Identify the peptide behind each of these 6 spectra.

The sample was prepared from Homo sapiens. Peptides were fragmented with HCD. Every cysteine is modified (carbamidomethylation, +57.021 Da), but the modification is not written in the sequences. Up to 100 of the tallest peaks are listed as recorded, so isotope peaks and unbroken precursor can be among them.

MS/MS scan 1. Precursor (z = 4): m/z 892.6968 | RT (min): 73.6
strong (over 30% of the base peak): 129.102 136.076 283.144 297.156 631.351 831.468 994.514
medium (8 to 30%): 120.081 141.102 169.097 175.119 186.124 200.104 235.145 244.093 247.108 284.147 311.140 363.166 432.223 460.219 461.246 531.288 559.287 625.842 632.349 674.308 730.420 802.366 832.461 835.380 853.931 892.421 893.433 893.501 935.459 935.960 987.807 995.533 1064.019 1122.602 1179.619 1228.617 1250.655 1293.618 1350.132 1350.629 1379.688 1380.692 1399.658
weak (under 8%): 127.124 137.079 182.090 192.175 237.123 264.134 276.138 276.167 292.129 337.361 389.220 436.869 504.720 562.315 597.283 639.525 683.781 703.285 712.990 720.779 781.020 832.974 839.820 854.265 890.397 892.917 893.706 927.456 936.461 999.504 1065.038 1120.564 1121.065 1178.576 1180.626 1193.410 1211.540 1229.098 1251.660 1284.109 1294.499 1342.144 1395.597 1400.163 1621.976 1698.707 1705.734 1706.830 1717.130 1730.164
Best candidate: YFPAQYVDQTDLEKYNNVEAGKYTVGLGQTR [probable]
Modified residues: none
Molecular formula: C160H239N41O52
Theoretical neutral mass: 3566.7318 Da
Backbone bonds with an ion: 16 of 30
Residues whose order the peaks leave open: Y1-F2, P3-Q5, Y6-Q9, T10-D11, L12-E13, N16-E19, A20-G21, G26-L27, G28-Q29
Ions assigned:
120.08: Imm-F
136.08: Imm-Y
137.08: Imm-Y 13C
141.10: internal-PA-CO
169.10: internal-PA
175.12: y1+
186.12: internal-GK
200.10: internal-AQ
244.09: internal-DQ
264.13: internal-QY-CO
276.17: y2+
283.14: a2+
284.15: a2+ 13C
292.13: internal-QY
297.16: internal-PAQ
311.14: b2+
363.17: internal-AQY
460.22: internal-PAQY
461.25: y4+
559.29: internal-PAQYV
625.84: y12++
631.35: y6+
632.35: y6+ 13C
674.31: internal-PAQYVD
730.42: y7+
831.47: y8+
853.93: y16++
935.46: y17++
935.96: y17++ 13C
936.46: y17++ 13C2
987.81: y26+++
994.51: y9+
999.50: y18++
1120.56: y20++
1121.07: y20++ 13C
1122.60: y10+
1228.62: y22++

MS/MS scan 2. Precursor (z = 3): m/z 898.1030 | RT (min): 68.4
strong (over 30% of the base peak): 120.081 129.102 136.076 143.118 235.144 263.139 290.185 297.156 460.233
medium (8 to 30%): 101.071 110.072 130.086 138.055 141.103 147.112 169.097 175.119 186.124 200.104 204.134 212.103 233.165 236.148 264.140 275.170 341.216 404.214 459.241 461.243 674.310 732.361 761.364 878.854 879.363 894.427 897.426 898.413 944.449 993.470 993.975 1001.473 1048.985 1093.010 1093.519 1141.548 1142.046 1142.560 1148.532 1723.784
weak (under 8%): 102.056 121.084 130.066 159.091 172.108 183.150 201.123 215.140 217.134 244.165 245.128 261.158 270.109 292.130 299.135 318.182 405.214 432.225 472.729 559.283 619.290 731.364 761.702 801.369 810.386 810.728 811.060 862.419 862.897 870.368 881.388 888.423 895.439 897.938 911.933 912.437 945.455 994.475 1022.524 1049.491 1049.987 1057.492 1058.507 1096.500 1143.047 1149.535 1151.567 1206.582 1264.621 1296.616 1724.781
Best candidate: VYFPAQYVDQTDLEKYNNVEAGK isolated at M+1 [probable]
Modified residues: none
Molecular formula: C122H179N29O40
Theoretical neutral mass: 2690.2864 Da
Backbone bonds with an ion: 16 of 22
Residues whose order the peaks leave open: D9-L13, N17-V19
Ions assigned:
101.07: Imm-Q
102.06: Imm-E
120.08: Imm-F
121.08: Imm-F 13C
129.10: y1-H2O+
130.09: y1-NH3+
136.08: Imm-Y
141.10: internal-PA-CO
147.11: y1+
169.10: internal-PA
172.11: internal-AQ-CO
186.12: y2-H2O+
200.10: internal-AQ
204.13: y2+
235.14: a2+
236.15: a2+ 13C
245.13: b2-H2O+
263.14: b2+
264.14: b2+ 13C
275.17: y3+
292.13: internal-QY
297.16: internal-PAQ
404.21: y4+
405.21: y4+ 13C
559.28: internal-PAQYV
674.31: internal-PAQYVD
731.36: y7+
732.36: y13-NH3++
761.36: y20+++
761.70: y20+++ 13C
810.39: y21+++
810.73: y21+++ 13C
811.06: y21+++ 13C2
862.42: y15++
894.43: y8+
911.93: y16++
912.44: y16++ 13C
993.47: y17++
993.98: y17++ 13C
994.48: y17++ 13C2
1022.52: y9+
1048.99: y18-NH3++
1049.49: y18-NH3++ 13C
1049.99: y18-NH3++ 13C2
1057.49: y18++
1093.01: y19++
1093.52: y19++ 13C
1141.55: y20++
1142.05: y20++ 13C
1151.57: y10+
1206.58: y21-NH3++
1296.62: y22++
1723.78: y15+
1724.78: y15+ 13C

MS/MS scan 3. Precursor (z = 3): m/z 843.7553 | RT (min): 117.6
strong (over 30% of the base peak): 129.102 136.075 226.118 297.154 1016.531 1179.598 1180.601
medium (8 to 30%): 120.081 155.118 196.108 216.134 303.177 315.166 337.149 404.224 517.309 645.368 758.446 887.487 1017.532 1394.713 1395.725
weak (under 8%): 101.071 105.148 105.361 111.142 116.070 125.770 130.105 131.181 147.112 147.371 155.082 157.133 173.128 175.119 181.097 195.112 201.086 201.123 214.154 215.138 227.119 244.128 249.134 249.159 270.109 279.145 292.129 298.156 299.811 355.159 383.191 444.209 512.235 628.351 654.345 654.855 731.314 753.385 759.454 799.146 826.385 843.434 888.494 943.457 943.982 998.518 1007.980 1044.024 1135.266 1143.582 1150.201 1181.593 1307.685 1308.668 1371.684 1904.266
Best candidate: RAEAESWYQTKYEELQITAGR [probable]
Modified residues: none
Molecular formula: C111H169N31O37
Theoretical neutral mass: 2528.2296 Da
Backbone bonds with an ion: 11 of 20
Residues whose order the peaks leave open: R1-S6, W7-T10, A19-G20
Ions assigned:
101.07: Imm-Q
136.08: Imm-Y
175.12: y1+
303.18: y3+
404.22: y4+
517.31: y5+
628.35: y6-NH3+
645.37: y6+
654.35: y11++
758.45: y7+
759.45: y7+ 13C
887.49: y8+
888.49: y8+ 13C
943.46: y15++
998.52: y9-H2O+
1016.53: y9+
1017.53: y9+ 13C
1179.60: y10+
1180.60: y10+ 13C
1307.69: y11+

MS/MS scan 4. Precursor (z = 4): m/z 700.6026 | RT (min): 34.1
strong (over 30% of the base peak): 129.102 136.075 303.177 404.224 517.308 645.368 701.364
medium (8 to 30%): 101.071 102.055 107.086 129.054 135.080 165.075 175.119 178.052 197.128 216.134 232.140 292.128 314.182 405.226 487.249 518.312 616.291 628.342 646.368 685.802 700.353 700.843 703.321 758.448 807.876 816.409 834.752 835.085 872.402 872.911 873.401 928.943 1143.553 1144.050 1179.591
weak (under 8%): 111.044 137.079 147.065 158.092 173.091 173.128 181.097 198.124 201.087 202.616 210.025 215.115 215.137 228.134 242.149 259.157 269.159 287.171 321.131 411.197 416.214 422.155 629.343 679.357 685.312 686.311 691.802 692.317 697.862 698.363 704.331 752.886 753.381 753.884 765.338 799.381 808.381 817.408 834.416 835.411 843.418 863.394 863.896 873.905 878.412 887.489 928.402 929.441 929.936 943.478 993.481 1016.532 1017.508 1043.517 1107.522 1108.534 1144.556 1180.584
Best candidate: [Acetyl]-QKSKAEAESLYQSKYEELQITAGR [probable]
Modified residues: acetylation on the N-terminus
Molecular formula: C121H195N33O43
Theoretical neutral mass: 2798.4087 Da
Backbone bonds with an ion: 16 of 23
Residues whose order the peaks leave open: Q1-K2, S3-K4, A5-E6, A7-E8, S9-L10, Y11-Q12, S13-K14
Ions assigned:
101.07: Imm-Q
102.06: Imm-E
136.08: Imm-Y
137.08: Imm-Y 13C
158.09: y1-NH3+
173.09: internal-TA
175.12: y1+
197.13: internal-IT-H2O
198.12: internal-KS-H2O
201.09: internal-AE
202.62: y4++
215.12: y2-NH3+
215.14: internal-IT
216.13: internal-KS
232.14: y2+
242.15: internal-LQ
259.16: y5++
269.16: internal-SKA-H2O
287.17: internal-SKA
292.13: internal-YQ
303.18: y3+
314.18: y6-H2O++
404.22: y4+
405.23: y4+ 13C
416.21: internal-SKAE
422.16: internal-YEE
517.31: y5+
518.31: y5+ 13C
628.34: y6-NH3+
629.34: y6-NH3+ 13C
645.37: y6+
646.37: y6+ 13C
697.86: y12++
698.36: y12++ 13C
752.89: y13-H2O++
753.38: y13-H2O++ 13C
753.88: y13-H2O++ 13C2
758.45: y7+
834.42: y22+++
834.75: y22+++ 13C
835.09: y22+++ 13C2
843.42: y14++
887.49: y8+
943.48: y16++
1016.53: y9+
1043.52: y18++
1143.55: y20++
1144.05: y20++ 13C
1144.56: y20++ 13C2
1179.59: y10+

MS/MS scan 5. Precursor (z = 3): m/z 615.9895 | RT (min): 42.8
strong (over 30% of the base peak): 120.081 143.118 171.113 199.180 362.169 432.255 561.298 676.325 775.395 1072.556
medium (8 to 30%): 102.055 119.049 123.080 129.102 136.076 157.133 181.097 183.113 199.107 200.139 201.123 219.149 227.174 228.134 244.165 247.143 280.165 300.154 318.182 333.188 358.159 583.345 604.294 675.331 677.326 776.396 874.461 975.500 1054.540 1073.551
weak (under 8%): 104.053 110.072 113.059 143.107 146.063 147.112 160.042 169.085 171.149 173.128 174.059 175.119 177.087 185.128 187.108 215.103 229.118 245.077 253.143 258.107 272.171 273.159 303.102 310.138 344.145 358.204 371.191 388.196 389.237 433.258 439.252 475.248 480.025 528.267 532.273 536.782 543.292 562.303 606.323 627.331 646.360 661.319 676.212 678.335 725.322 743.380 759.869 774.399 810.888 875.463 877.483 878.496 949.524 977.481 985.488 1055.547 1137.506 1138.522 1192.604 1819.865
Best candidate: AVFVDLEPTVVDEVRTG [confident]
Modified residues: none
Molecular formula: C82H132N20O28
Theoretical neutral mass: 1844.9520 Da
Backbone bonds with an ion: 12 of 16
Residues whose order the peaks leave open: A1-V2, V4-D5, L6-E7, T16-G17
Ions assigned:
102.06: Imm-E
120.08: Imm-F
143.12: a2+
171.11: b2+
173.13: internal-TV-CO
177.09: y2+
181.10: internal-PT-H2O
183.11: internal-TV-H2O
187.11: internal-VD-CO
199.11: internal-PT
201.12: internal-TV
215.10: internal-VD
219.15: internal-VF-CO
229.12: internal-DL
245.08: internal-DE
247.14: internal-VF
318.18: b3+
333.19: y3+
344.15: internal-VDE
358.16: internal-DLE
362.17: internal-FVD
388.20: y7++
432.26: y4+
433.26: y4+ 13C
528.27: y10-NH3++
532.27: b5+
536.78: y10++
543.29: y5-H2O+
561.30: y5+
562.30: y5+ 13C
676.33: y6+
677.33: y6+ 13C
678.34: y6+ 13C2
774.40: b7+
775.40: y7+
776.40: y7+ 13C
874.46: y8+
875.46: y8+ 13C
975.50: y9+
1054.54: y10-H2O+
1055.55: y10-H2O+ 13C
1072.56: y10+
1073.55: y10+ 13C

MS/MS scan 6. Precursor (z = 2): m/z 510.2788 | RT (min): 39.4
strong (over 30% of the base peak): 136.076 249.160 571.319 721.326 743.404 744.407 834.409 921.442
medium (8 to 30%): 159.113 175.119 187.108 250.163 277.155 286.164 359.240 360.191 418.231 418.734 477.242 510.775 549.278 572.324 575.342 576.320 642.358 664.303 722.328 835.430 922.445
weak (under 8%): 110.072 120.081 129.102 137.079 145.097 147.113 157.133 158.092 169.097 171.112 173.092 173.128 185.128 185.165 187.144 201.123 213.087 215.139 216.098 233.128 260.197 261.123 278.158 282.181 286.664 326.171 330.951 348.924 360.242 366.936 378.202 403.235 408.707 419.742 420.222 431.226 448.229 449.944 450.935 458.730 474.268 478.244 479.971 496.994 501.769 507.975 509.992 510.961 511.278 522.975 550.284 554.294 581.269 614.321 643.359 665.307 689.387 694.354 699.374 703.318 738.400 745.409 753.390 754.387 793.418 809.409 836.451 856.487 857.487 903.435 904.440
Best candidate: YLTAPDLAR [confident]
Modified residues: none
Molecular formula: C46H74N12O14
Theoretical neutral mass: 1018.5447 Da
Backbone bonds with an ion: 7 of 8
Residues whose order the peaks leave open: L7-A8
Ions assigned:
136.08: Imm-Y
137.08: Imm-Y 13C
145.10: internal-TA-CO
157.13: internal-LA-CO
158.09: y1-NH3+
169.10: internal-AP
173.09: internal-TA
175.12: y1+
185.13: internal-LA
187.14: internal-LT-CO
213.09: internal-PD
215.14: internal-LT
249.16: a2+
250.16: a2+ 13C
277.16: b2+
278.16: b2+ 13C
286.16: y5++
286.66: y5++ 13C
326.17: internal-PDL
359.24: y3+
360.19: b3-H2O+
360.24: y3+ 13C
378.20: b3+
419.74: y8-H2O++
431.23: b4-H2O+
474.27: y4+
501.77: parent-NH3++
554.29: y5-NH3+
571.32: y5+
572.32: y5+ 13C
642.36: y6+
643.36: y6+ 13C
743.40: y7+
744.41: y7+ 13C
745.41: y7+ 13C2
856.49: y8+
857.49: y8+ 13C
Probably mixed in: VSLGDTWSR, 2+, precursor 510.76. Ions: b2+ 187.11, y3+ 448.23, y4+ 549.28, y5+ 664.30, y6+ 721.33, y7+ 834.41, y8+ 921.44